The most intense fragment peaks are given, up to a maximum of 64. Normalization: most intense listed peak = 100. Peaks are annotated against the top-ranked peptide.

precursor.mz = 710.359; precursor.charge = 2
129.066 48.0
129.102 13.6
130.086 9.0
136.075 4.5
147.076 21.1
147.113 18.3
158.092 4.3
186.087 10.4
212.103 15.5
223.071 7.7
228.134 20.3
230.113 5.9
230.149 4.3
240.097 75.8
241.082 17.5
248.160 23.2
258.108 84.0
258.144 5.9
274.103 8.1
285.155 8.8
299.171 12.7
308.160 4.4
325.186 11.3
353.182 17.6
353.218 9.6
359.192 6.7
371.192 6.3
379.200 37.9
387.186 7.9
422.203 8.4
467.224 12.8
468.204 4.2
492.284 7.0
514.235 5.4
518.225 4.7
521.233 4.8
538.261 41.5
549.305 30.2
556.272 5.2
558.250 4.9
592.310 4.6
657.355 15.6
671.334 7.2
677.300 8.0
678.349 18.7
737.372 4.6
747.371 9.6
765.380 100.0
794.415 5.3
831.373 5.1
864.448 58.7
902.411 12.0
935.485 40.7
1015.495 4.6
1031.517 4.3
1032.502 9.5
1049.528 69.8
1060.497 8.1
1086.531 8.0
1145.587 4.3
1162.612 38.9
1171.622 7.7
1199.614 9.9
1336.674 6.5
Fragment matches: 147.113 [y(1) +K], 248.160 [y(2) +T], 379.200 [y(3) +M], 492.284 [y(4) +I], 549.305 [y(5) +G], 678.349 [y(6) +E], 765.380 [y(7) +S], 864.448 [y(8) +V], 935.485 [y(9) +A], 1049.528 [y(10) +N], 1162.612 [y(11) +I], 258.108 [b(2) +EQ], 371.192 [b(3) +I], 556.272 [b(5) +NA], 129.102 [y(1)-H2O], 130.086 [y(1)-NH3], 230.149 [y(2)-H2O], 747.371 [y(7)-H2O], 1031.517 [y(10)-H2O], 1032.502 [y(10)-NH3], 1145.587 [y(11)-NH3], 240.097 [b(2)-H2O], 241.082 [b(2)-NH3], 353.182 [b(3)-H2O], 467.224 [b(4)-H2O], 468.204 [b(4)-NH3], 538.261 [b(5)-H2O], 230.113 [a(2)], 158.092 [internal-NA-CO], 186.087 [internal-NA], 228.134 [internal-IN], 258.144 [internal-AVS], 274.103 [internal-SEG], 285.155 [internal-NAV], 299.171 [internal-INA], 387.186 [internal-AVSE]
Top hit: EQINAVSEGIMTK 99%
PTMs: none
Monoisotopic mass: 1418.7075 Da
Intensity explained: 76%
Bonds covered: 11 of 12
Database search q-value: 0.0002

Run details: The sample analysed here came from Marchantia polymorpha. Digestion: trypsin. For these measurements the instrument was Orbitrap Exploris 480 and fragmentation was done by HCD.